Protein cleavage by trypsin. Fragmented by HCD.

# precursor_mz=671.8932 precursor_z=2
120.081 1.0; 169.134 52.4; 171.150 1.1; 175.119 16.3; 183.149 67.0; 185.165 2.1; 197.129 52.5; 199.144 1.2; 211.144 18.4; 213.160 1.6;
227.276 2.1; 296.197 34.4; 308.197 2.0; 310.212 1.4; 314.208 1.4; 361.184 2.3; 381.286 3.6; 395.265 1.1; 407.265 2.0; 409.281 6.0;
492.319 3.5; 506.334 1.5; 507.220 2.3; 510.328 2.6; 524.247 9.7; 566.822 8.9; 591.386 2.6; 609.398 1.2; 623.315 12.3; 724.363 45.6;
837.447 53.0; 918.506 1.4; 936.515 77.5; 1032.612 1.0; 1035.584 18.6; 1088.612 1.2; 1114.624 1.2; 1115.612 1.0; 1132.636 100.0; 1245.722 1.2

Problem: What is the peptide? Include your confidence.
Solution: {"PIPVVITVYADR": "high"}

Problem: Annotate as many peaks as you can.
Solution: y1 (175.12); y3 (361.18); y4 (524.25); y5 (623.32); y6 (724.36); y7 (837.45); y8 (936.52); y9 (1035.58); y10 (1132.64); y10++ (566.82); y11 (1245.72); b2 (211.14); b3 (308.20); b4 (407.27); b5 (506.33); y4-NH3 (507.22); y8-H2O (918.51); y10-H2O (1114.62); y10-NH3 (1115.61); a2 (183.15); internal PV-CO (169.13); internal VV-CO (171.15); internal VI-CO (185.17); internal PV (197.13); internal VV (199.14); internal VI (213.16); internal PVV (296.20); internal IPV (310.21); internal VIT (314.21); internal IPVV (409.28); internal PVVIT (510.33); internal PVVITV (609.40)

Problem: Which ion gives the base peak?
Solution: mz=1132.636; ion=y10; description=the last 10 residues (PVVITVYADR), charge 1+